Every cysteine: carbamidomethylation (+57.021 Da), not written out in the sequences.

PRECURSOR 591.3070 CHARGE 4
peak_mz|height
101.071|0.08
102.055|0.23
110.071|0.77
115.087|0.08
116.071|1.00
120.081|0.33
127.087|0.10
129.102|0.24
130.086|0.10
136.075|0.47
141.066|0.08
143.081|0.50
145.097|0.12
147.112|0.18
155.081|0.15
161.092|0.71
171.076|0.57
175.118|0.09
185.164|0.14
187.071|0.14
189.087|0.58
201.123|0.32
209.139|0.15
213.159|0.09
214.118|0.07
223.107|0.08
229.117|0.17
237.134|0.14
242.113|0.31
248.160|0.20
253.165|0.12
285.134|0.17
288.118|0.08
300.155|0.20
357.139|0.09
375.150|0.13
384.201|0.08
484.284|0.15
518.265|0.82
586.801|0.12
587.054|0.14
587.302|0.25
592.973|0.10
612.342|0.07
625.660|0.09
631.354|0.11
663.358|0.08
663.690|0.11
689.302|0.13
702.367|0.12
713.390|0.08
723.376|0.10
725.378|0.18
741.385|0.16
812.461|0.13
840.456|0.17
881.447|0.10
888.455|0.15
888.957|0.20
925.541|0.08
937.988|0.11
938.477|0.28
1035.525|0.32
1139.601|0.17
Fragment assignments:
147.112 → y1
248.160 → y2
484.284 → y4
631.354 → y5
881.447 → y7
938.477 → y8
1035.525 → y9
518.265 → y9^2
888.455 → y16^2
937.988 → y17^2
625.660 → y17^3
663.358 → y18^3
725.378 → y20^3
189.087 → b2
375.150 → b4
587.302 → b6
741.385 → b15^2
129.102 → y1-H2O
130.086 → y1-NH3
116.071 → y2-NH3^2
171.076 → b2-H2O
242.113 → b3-H2O
357.139 → b4-H2O
161.092 → a2
586.801 → prec-H2O^4
587.054 → prec-NH3^4
127.087 → PG-CO internal
155.081 → PG internal
185.164 → LV-CO internal
187.071 → AD internal
201.123 → VT internal
209.139 → HV-CO internal
213.159 → LV internal
229.117 → DL internal
237.134 → HV internal
285.134 → FH internal
288.118 → TAD internal
300.155 → ADL internal
384.201 → FHV internal
689.302 → PGSYFH internal
102.055 → Imm-E
110.071 → Imm-H
120.081 → Imm-F
136.075 → Imm-Y
663.690 → y18^3 M+1
888.957 → y16^2 M+1
Assignment: STADLVIRPTGSEPGSYFHVTK 0.99
Modifications: none
Formula: C105H164N28O34
Mass error: +1.0 ppm
Backbone bonds with an ion: 11 of 21
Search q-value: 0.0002
Protein match: Bm3485 (Bm3485, A0A0H5SAF4)
Protein positions: 1492-1513
Species: Brugia malayi
Observed mass: 2361.199 Da

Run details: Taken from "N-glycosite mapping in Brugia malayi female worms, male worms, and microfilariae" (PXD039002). The sample was prepared from Brugia malayi. Recorded for this sample: material: whole worms; time: adult male; treatment: PNGase F deglycosylation in 18O water; extract: total tryptic peptides (no enrichment). Digest: trypsin. Analysis was carried out on Q Exactive.